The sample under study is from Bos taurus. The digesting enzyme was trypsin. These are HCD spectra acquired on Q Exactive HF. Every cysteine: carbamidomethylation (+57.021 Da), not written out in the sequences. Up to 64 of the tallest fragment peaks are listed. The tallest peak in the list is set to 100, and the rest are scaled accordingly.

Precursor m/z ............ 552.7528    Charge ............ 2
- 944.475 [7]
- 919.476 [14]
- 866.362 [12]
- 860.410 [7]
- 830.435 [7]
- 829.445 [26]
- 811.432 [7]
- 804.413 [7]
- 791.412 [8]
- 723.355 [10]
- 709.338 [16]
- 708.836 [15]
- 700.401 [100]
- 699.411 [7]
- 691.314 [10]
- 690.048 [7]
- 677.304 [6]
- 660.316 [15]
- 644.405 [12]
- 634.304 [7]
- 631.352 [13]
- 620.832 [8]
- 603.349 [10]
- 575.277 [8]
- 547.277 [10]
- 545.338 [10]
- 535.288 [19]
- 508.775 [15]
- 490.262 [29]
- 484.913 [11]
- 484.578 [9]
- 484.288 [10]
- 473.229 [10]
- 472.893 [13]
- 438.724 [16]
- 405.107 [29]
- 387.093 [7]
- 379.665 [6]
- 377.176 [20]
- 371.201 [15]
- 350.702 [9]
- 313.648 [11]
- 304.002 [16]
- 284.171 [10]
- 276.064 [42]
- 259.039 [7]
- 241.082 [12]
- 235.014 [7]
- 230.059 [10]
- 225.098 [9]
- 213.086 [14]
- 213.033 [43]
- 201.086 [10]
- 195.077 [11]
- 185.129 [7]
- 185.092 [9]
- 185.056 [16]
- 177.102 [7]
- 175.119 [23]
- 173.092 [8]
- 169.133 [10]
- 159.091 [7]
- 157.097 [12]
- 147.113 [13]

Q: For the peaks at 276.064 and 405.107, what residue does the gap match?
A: The spacing comes out at 129.043. That corresponds to glutamate (E), residue mass 129.043.

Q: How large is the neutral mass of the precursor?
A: M = (m/z − 1.00728) × 2 = 1103.491 Da.

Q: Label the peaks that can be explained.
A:
175.119 y1
377.176 y3
490.262 y4
603.349 y5
700.401 y6
350.702 y6^2
829.445 y7
944.475 y8
276.064 b2
405.107 b3
473.229 y4-NH3
811.432 y7-H2O
387.093 b3-H2O

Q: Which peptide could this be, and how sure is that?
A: CDEPILSN(deam)R
Estimated probability: 0.98
Could also be: none in contention

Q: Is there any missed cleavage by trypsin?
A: Missed sites: 0.